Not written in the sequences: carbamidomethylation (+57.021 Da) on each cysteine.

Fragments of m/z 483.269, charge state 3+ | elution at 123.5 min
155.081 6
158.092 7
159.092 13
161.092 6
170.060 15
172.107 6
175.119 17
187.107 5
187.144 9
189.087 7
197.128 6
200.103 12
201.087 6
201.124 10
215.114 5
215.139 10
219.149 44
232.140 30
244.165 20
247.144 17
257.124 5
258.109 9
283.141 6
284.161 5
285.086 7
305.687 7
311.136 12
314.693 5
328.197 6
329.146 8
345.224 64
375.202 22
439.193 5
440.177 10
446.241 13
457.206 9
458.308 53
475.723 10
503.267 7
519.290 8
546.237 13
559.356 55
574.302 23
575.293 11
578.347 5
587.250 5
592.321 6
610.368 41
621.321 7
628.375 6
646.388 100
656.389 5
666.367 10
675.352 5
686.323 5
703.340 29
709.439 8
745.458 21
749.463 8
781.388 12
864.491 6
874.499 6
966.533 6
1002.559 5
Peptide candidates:
1) FVQAGAEVSTLLGR (confidence 99%)
Explained intensity: 68%
Observed mass: 1446.785 Da
Stretches of unproven order: F1-V2, G5-A6
Assigned peaks: 158.092: y1-NH3, 161.092: ST-CO internal, 172.107: QA-CO internal, 175.119: y1, 187.107: VS internal, 187.144: TL-CO internal, 189.087: ST internal, 197.128: TL-H2O internal, 200.103: QA internal, 201.087: AE internal, 215.114: y2-NH3, 215.139: TL internal, 219.149: a2, 232.140: y2, 247.144: b2, 257.124: QAG internal, 258.109: GAE internal, 314.693: y6-H2O^2, 328.197: y3-NH3, 329.146: AGAE internal, 345.224: y3, 375.202: b3, 446.241: b4, 458.308: y4, 559.356: y5, 574.302: b6, 592.321: y12-H2O^2, 628.375: y6-H2O, 646.388: y6, 703.340: b7, 745.458: y7, 874.499: y8, 1002.559: y10

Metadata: Biological source: Aquifex aeolicus. Digestion protease: trypsin. Fragment spectra were generated by HCD and measured on Q Exactive.